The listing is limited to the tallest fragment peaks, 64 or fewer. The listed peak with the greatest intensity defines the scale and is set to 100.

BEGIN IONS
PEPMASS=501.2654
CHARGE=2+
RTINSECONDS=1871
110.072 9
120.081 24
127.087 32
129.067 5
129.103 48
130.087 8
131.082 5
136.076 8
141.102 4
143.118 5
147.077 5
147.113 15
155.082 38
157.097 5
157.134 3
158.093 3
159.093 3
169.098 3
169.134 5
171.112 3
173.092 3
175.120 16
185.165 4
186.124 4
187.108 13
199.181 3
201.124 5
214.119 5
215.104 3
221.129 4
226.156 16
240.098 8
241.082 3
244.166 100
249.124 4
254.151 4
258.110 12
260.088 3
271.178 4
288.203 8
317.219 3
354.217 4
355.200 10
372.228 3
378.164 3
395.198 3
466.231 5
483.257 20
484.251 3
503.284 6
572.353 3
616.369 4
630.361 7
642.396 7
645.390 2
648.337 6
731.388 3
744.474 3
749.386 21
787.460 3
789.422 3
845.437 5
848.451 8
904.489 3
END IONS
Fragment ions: a2 129.103, y1 147.113, y1-NH3 130.087, y5 503.284, y8 845.437, b2 157.097, y6 616.369, y3 317.219
Shortlist:
* GVNDLADAVK	0.99
PTMs: none
Precursor mass error: -2.7 ppm
Matched intensity: 16%
Cleavages seen: 5 of 9
Order taken from the database: G1-V2, N3-D4, A6-D7, A8-V9

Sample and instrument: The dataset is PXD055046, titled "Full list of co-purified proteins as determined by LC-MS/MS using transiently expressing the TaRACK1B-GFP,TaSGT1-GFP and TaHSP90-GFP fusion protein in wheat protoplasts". The analysed material came from Triticum aestivum. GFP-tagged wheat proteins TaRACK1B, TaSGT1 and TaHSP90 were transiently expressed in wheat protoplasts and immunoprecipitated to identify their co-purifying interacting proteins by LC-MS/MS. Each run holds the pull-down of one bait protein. Protoplasts harvested 16 h after transfection, lysed, immunoprecipitated on beads, glycine elution; SDS lysis, overnight trypsin digestion, C18 desalting; nanoLC (Easy nLC) Q Exactive LC-MS/MS, data-dependent acquisition. Conditions of this sample: material: protoplasts; genotype: transient expression of TaSGT1-GFP; treatment: bait TaSGT1-GFP; time: 16 h after transfection; extract: immunoprecipitation eluate. Digest: trypsin. Which fragmentation method? HCD.